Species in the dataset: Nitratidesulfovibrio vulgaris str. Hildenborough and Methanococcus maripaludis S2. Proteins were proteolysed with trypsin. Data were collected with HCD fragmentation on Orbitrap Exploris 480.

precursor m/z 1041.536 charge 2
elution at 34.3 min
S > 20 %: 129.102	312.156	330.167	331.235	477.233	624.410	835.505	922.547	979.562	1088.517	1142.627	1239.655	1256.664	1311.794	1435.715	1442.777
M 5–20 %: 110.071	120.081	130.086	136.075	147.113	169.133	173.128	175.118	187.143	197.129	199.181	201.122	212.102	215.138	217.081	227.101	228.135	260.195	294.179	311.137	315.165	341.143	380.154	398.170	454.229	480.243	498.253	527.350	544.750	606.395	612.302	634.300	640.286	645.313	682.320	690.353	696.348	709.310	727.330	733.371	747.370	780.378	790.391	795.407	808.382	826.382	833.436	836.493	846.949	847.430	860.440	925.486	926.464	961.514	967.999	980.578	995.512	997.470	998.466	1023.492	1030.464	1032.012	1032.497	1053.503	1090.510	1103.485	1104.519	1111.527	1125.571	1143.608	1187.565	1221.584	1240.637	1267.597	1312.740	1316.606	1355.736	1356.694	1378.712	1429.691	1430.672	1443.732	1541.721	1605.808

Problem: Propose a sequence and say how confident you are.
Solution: {"DTIFYSVNYGSPNPPVALK": "high, 99%"}

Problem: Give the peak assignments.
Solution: [(147.113, "y(1)"), (260.195, "y(2)"), (331.235, "y(3)"), (527.350, "y(5)"), (624.410, "y(6)"), (835.505, "y(8)"), (922.547, "y(9)"), (979.562, "y(10)"), (1142.627, "y(11)"), (1256.664, "y(12)"), (1355.736, "y(13)"), (1442.777, "y(14)"), (1605.808, "y(15)"), (217.081, "b(2)"), (330.167, "b(3)"), (477.233, "b(4)"), (640.286, "b(5)"), (727.330, "b(6)"), (826.382, "b(7)"), (1103.485, "b(9)"), (129.102, "y(1)-H2O"), (130.086, "y(1)-NH3"), (1239.655, "y(12)-NH3"), (312.156, "b(3)-H2O"), (709.310, "b(6)-H2O"), (808.382, "b(7)-H2O"), (612.302, "a(5)"), (169.133, "internal PV-CO"), (187.143, "internal TI-CO"), (197.129, "internal PV"), (212.102, "internal PN"), (215.138, "internal TI"), (311.137, "internal FY"), (398.170, "internal FYS"), (120.081, "Imm-F"), (136.075, "Imm-Y")]